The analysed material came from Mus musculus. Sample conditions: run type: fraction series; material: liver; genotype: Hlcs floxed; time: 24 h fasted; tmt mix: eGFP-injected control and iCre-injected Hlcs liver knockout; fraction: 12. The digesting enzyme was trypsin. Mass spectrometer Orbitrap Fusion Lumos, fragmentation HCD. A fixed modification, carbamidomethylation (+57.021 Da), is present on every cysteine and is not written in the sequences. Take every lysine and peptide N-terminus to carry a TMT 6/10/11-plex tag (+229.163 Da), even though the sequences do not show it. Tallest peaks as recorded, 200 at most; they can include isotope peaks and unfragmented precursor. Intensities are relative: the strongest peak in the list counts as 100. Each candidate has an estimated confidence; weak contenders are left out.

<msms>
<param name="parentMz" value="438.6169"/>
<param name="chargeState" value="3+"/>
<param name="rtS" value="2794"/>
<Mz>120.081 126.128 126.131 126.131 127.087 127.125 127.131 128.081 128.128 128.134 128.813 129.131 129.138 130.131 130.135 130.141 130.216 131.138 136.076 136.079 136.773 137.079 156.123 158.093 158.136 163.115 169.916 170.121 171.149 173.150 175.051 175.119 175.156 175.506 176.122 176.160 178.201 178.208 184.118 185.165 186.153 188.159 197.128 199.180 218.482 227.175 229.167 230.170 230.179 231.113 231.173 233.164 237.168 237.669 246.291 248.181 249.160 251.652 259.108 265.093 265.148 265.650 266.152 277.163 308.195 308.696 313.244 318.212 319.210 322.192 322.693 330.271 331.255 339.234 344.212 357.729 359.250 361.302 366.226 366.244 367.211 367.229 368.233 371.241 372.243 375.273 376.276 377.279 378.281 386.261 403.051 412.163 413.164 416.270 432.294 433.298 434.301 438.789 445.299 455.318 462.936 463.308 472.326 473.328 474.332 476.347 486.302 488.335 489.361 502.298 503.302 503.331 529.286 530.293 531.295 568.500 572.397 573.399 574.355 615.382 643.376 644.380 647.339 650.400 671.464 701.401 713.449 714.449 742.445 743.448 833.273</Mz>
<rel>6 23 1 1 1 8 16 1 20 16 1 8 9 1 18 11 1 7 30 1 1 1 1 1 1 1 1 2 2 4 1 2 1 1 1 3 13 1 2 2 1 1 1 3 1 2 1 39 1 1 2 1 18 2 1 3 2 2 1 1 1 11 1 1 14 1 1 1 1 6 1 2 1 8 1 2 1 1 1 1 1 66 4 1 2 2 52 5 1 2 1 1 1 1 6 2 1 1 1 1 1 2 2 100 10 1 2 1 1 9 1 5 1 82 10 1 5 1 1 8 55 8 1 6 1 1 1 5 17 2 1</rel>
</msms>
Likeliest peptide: HYLVVPK (probable)
Molecular formula: C58[13C]8H106N12[15N]2O13
Error: +1.2 ppm
Intensity explained: 83%
Cleavages seen: 6 of 6
Taxon: Mus musculus
Peptide ends: one end was not made by the enzyme
Residues whose order the peaks leave open: none
Matched peaks:
- reporter ion, 126.13
- reporter ion, 126.13
- reporter ion, 126.13
- reporter ion, 127.13
- reporter ion, 127.13
- reporter ion, 128.13
- reporter ion, 128.13
- reporter ion, 129.13
- reporter ion, 129.14
- reporter ion, 130.13
- reporter ion, 130.14
- reporter ion, 130.14
- reporter ion, 131.14
- Imm-Y, 136.08
- Imm-Y isotope, 137.08
- b1++, 184.12
- internal VP, 197.13
- whole tag, 230.17
- whole tag isotope, 231.17
- y2++, 237.17
- y2++ isotope, 237.67
- b2++, 265.65
- b2++ isotope, 266.15
- b3++, 322.19
- b3++ isotope, 322.69
- a1, 339.23
- y1-NH3, 359.25
- b1, 367.23
- b1 isotope, 368.23
- y1, 376.28
- y1 isotope, 377.28
- y1 2nd isotope, 378.28
- y2-H2O, 455.32
- y2, 473.33
- y2 isotope, 474.33
- a2, 502.30
- a2 isotope, 503.30
- b2, 530.29
- b2 isotope, 531.30
- y3, 572.40
- y3 isotope, 573.40
- a3, 615.38
- b3, 643.38
- b3 isotope, 644.38
- y4, 671.46
- a4, 714.45
- b4, 742.45
- b4 isotope, 743.45